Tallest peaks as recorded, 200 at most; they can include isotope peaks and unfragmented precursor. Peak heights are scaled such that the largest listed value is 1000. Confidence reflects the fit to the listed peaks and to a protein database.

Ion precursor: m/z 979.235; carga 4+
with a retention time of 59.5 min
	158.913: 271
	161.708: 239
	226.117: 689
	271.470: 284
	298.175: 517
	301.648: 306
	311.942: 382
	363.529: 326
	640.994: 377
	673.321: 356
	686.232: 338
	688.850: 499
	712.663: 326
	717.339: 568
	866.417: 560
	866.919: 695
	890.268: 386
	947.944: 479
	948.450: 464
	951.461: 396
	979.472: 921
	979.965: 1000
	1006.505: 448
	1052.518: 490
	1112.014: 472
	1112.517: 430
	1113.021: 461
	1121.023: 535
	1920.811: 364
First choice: GVNHVLRDDPTDNIANYSTSAPLSPQVTDAIAEFASK, low, 60%
Precursor neutral mass: 3912.911 Da
Ion assignments: 866.919 = b(16)++ isotope; 226.117 = int PQ; 717.339 = b(13)++; 866.417 = b(16)++; 1121.023 = b(21)++; 298.175 = int PLS; 688.850 = y(13)++; 1052.518 = y(10); 947.944 = b(17)++; 1112.014 = b(21)-H2O++; 948.450 = b(17)++ isotope; 1113.021 = b(21)-H2O++ 2nd isotope; 1006.505 = b(9); 1112.517 = b(21)-H2O++ isotope; 951.461 = y(9)

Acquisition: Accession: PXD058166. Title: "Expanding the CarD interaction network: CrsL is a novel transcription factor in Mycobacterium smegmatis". The analysed material came from Mycolicibacterium smegmatis. Sample conditions: material: cells; genotype: ApeB-FLAG; treatment: anhydrotetracycline induction; dose: 10 ng/mL anhydrotetracycline; time: stationary phase (24 h); medium: Middlebrook 7H9 with 0.2% glycerol and 0.05% Tween 80; extract: anti-FLAG immunoprecipitation eluate. The digest was prepared with trypsin. Peptides were fragmented with HCD and the spectra were recorded on Orbitrap Fusion Lumos.